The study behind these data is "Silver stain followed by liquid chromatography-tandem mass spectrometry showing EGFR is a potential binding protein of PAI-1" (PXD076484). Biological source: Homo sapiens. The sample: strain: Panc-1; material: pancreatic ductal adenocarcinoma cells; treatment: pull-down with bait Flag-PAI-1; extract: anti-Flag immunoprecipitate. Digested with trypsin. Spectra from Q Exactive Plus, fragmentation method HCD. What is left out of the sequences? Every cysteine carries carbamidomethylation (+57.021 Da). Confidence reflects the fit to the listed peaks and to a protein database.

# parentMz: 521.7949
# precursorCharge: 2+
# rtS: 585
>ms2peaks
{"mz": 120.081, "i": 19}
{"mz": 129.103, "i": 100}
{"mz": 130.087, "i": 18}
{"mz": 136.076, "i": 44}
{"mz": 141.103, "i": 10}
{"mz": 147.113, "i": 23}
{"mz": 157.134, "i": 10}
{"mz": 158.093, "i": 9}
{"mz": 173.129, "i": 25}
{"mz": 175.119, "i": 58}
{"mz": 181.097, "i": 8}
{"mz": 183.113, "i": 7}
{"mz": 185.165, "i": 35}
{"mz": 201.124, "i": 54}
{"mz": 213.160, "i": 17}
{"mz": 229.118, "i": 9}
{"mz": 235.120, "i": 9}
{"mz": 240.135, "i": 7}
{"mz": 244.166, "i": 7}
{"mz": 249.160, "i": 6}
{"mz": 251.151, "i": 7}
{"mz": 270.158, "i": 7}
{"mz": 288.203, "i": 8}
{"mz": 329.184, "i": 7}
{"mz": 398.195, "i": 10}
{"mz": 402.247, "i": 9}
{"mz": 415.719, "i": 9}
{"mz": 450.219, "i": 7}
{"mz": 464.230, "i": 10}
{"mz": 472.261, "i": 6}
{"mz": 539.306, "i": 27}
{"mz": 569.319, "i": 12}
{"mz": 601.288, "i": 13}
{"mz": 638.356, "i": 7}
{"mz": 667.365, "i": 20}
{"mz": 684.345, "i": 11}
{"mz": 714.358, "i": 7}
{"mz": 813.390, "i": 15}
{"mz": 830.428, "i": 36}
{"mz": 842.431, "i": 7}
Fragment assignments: 175.119 = y1, 288.203 = y2, 402.247 = y3, 539.306 = y4, 270.158 = y4++, 667.365 = y5, 830.428 = y6, 415.719 = y6++, 472.261 = y7++, 213.160 = b2, 158.093 = y1-NH3, 185.165 = a2, 136.076 = immonium Y
Best hit: VLYQHNLR
P(correct): 99%
Monoisotopic mass: 1041.5720 Da | Error: +3.1 ppm | Bonds covered: 7 of 7 | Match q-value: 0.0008 | Protein: Signal transducer and activator of transcription 3 (STAT3, P40763) | Position in protein: 77-84 | Specificity: one end was not made by the enzyme